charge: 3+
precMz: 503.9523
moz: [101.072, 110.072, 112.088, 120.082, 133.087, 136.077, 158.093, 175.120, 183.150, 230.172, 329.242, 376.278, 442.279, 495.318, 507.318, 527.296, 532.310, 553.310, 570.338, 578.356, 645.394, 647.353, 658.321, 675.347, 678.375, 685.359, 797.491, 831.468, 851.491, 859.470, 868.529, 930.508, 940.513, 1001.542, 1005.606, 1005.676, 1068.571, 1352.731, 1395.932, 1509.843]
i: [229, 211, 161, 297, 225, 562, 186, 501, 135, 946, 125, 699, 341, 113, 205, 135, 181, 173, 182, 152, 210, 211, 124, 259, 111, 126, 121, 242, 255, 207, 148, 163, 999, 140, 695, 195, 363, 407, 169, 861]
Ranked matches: {"[+229.1629]-RYIYDQPIGR": 0.90}
Mods: a TMT 6/10/11-plex tag on the N-terminus | Chemical formula: C66[13C]4H109N18[15N]O18 | Monoisotopic mass: 1508.8303 Da | Matched intensity: 51% | Cleavages seen: 4 of 9 | From protein: Class I SAM-dependent methyltransferase (H16_A2803, Q0K7Y9) | Taxon: Cupriavidus necator | Neutral mass: 1508.835 Da
Annotated peaks:
101.072: imm. Q
112.088: imm. R-NH3
136.077: imm. Y
158.093: y1-NH3+
175.120: y1+
230.172: tag ion
442.279: y4+
532.310: b2-NH3+
553.310: y5-NH3+
570.338: y5+
645.394: b3-NH3+
685.359: y6+
940.513: b5+
1068.571: b6+
1509.843: parent+

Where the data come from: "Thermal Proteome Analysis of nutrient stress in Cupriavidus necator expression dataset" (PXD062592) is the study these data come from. Organism(s): Cupriavidus necator H16. The digestion used trypsin. The experiment used Q Exactive as its mass spectrometer. Where isotope peaks gave a fragment's charge, it was converted to its singly charged m/z.